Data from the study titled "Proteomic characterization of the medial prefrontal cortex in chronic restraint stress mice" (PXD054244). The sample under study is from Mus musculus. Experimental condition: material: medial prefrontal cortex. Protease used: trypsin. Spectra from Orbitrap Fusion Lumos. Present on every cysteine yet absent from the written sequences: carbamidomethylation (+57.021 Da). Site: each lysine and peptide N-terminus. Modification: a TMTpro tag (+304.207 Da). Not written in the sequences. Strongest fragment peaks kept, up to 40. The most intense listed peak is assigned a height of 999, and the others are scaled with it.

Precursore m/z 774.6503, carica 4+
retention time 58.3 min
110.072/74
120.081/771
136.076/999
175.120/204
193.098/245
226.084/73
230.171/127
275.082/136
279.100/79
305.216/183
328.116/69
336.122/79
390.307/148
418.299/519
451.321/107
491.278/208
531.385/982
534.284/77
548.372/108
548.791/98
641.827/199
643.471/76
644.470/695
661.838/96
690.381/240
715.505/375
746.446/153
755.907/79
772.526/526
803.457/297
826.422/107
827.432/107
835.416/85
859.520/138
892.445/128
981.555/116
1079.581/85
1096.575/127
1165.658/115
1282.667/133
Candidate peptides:
#1 LLLAGYDDFNCNIWDAMKGDR (near certain, 99%)
PTMs: only the fixed ones
Theoretical neutral mass: 3094.5502 Da
Mass error: +7.1 ppm
Share of listed intensity explained: 75%
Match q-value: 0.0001
Protein match: Guanine nucleotide-binding protein G(I)/G(S)/G(T) subunit beta-2 (Gnb2, P62880)
Assigned peaks:
110.072/74 = ?
120.081/771 = imm F
136.076/999 = imm Y
175.120/204 = y1
193.098/245 = ?
226.084/73 = ?
230.171/127 = ?
275.082/136 = int NC
279.100/79 = int YD
305.216/183 = intact tag
328.116/69 = ?
336.122/79 = int GYD
390.307/148 = a1
418.299/519 = b1
451.321/107 = ?
491.278/208 = y6++
531.385/982 = b2
534.284/77 = ?
548.372/108 = ?
548.791/98 = y7++
641.827/199 = y8++
643.471/76 = ?
644.470/695 = b3
661.838/96 = ?
690.381/240 = ?
715.505/375 = b4
746.446/153 = ?
755.907/79 = ?
772.526/526 = b5
803.457/297 = ?
826.422/107 = ?
827.432/107 = ?
835.416/85 = y11++
859.520/138 = ?
892.445/128 = y12++
981.555/116 = y6
1079.581/85 = ?
1096.575/127 = y7
1165.658/115 = b8
1282.667/133 = y8